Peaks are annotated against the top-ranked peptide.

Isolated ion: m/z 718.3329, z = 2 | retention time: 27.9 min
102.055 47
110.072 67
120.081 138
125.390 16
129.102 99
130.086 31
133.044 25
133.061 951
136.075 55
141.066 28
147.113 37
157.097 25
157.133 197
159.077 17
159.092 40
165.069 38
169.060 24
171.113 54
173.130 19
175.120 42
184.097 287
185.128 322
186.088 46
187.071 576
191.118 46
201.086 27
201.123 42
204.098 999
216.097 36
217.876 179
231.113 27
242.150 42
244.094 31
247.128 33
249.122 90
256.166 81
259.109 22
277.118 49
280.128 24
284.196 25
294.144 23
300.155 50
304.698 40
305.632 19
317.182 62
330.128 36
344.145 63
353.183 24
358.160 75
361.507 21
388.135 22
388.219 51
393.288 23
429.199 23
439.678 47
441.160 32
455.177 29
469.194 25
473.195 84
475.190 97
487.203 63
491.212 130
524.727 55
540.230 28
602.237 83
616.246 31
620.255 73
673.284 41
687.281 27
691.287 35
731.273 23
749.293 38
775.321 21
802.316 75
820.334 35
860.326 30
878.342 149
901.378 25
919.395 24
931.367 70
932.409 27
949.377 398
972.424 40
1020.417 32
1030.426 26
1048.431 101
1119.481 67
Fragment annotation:
E immonium	102.055
F immonium	120.081
y(1)	133.061
int. AI-CO	157.133
int. AV	171.113
int. AI	185.128
y(2)-H2O	186.088
y(2)-NH3	187.071
int. EA	201.086
y(2)	204.098
int. AVA	242.150
int. AIA	256.166
int. VAI	284.196
y(3)-NH3	300.155
y(3)	317.182
int. EEA	330.128
int. DK(+100.02)	344.145
int. K(+100.02)E	358.160
int. EEE	388.135
y(4)	388.219
int. EEAV	429.199
b(6)(2+)	439.678
int. K(+100.02)EE-H2O	469.194
b(7)(2+)	475.190
int. K(+100.02)EE	487.203
b(3)	491.212
b(8)(2+)	524.727
int. K(+100.02)EEE	616.246
b(4)	620.255
b(5)	749.293
b(6)-H2O	860.326
b(6)	878.342
b(7)-H2O	931.367
b(7)	949.377
b(8)-H2O	1030.426
b(9)	1119.481
Putative peptide: FDK(+100.02)EEEAVAIAN (90%)
Modifications: succinylation on K3 | Elemental formula: C62H94N14O25 | Share of listed intensity explained: 69% | Bonds covered: 9 of 11 | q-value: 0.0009 | Measured neutral mass: 1434.651 Da | Specificity: one end was not made by the enzyme

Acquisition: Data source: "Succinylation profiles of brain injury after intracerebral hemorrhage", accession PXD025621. The sample comes from Mus musculus. Recorded for this sample: strain: C57BL/6; material: brain tissue; treatment: sham (saline injection); time: 3 days after surgery; extract: succinyllysine-enriched peptides. Proteins were cut into peptides with trypsin. Acquisition: HCD on Q Exactive HF.